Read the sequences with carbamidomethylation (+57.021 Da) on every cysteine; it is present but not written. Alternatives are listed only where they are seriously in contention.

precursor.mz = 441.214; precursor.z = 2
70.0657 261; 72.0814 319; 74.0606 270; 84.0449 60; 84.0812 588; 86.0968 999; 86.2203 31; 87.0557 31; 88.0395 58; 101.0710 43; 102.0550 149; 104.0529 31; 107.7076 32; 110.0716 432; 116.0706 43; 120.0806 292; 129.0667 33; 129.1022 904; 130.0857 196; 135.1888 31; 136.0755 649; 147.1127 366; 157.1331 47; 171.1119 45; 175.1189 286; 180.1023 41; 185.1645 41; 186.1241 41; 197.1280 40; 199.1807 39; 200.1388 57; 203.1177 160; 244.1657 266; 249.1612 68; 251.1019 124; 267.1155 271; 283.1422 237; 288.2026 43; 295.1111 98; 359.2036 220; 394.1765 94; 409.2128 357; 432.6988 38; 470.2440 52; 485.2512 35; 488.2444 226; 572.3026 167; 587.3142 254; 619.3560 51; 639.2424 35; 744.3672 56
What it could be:
  M[Oxidation]FVEPSR, probability 98%
Mods: oxidation on M1 | Calculated mass: 880.4113 Da | Intensity explained: 32% | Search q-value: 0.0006 | Protein's organism: Nasonia vitripennis | Neutral mass: 880.413 Da | Residues the ladder does not order: M1-F2, P5-S6
Explained peaks: 175.1189 (y1+); 359.2036 (y3+); 488.2444 (y4+); 587.3142 (y5+); 295.1111 (b2+); 394.1765 (b3+); 267.1155 (a2+); 409.2128 (prec-CH4SO++); 432.6988 (prec-NH3++); 70.0657 (P immonium); 72.0814 (V immonium); 84.0449 (E-H2O immonium); 102.0550 (E immonium); 104.0529 (M immonium); 120.0806 (F immonium)

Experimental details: Sample origin: Nasonia vitripennis. The enzyme used for digestion was trypsin. Instrument of acquisition: Q Exactive HF.